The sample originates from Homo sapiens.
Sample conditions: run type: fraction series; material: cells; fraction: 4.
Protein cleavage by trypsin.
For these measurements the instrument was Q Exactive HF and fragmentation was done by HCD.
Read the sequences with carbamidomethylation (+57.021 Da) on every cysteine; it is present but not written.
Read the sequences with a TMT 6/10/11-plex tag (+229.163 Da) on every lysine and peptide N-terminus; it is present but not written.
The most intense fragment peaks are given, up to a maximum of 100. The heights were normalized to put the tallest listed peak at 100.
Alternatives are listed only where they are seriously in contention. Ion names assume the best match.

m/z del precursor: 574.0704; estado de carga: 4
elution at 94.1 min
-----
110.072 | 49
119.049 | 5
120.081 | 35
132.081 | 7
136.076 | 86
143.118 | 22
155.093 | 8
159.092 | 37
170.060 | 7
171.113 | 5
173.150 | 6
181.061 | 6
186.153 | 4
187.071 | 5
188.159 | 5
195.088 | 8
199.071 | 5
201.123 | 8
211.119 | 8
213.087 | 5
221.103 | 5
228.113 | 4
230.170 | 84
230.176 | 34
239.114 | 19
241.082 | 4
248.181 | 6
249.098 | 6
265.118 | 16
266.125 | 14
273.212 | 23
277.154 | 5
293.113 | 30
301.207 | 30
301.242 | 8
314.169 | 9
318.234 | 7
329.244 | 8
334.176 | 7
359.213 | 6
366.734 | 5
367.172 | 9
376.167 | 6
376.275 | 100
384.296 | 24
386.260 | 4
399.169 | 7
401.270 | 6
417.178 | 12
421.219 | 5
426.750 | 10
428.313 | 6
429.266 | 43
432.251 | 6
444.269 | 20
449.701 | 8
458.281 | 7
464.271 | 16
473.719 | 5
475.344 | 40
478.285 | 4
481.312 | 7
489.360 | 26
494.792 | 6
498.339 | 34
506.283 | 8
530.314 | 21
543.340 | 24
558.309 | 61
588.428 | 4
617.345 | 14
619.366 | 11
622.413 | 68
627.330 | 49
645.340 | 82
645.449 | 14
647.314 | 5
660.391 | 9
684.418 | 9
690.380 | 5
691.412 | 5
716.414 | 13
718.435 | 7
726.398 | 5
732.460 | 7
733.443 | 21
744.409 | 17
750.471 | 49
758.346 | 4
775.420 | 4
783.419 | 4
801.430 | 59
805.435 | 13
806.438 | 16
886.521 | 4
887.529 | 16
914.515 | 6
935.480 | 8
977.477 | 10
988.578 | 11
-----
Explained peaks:
ion	m/z
y1	376.275
y2	475.344
y3	622.413
y4	750.471
y5	887.529
y5(2+)	444.269
y6	988.578
y6(2+)	494.792
y9(2+)	690.380
b1	301.207
b2	429.266
b3	558.309
b4	645.340
b5	744.409
b6	801.430
b7	914.515
y4-H2O	732.460
y4-NH3	733.443
b4-H2O	627.330
b5-H2O	726.398
b6-H2O	783.419
a1	273.212
a2	401.270
a3	530.314
a4	617.345
a5	716.414
a7	886.521
internal GI-CO	143.118
internal GI	171.113
internal VT	201.123
internal TH-CO	211.119
internal TH-H2O	221.103
internal TH	239.114
internal YE-CO	265.118
internal HQ	266.125
internal IY	277.154
internal YE	293.113
internal GIY	334.176
internal THQ	367.172
imm. H	110.072
imm. F	120.081
imm. Y	136.076
whole tag	230.170
Putative peptide: AQESVGIYEVTHQFVK, 99%
Formula: C99[13C]8H167N23[15N]2O30 | Precursor mass error: +0.2 ppm | Intensity explained: 68% | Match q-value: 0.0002 | Organism: Homo sapiens | Measured neutral mass: 2292.252 Da | Residues the ladder does not order: Y8-V10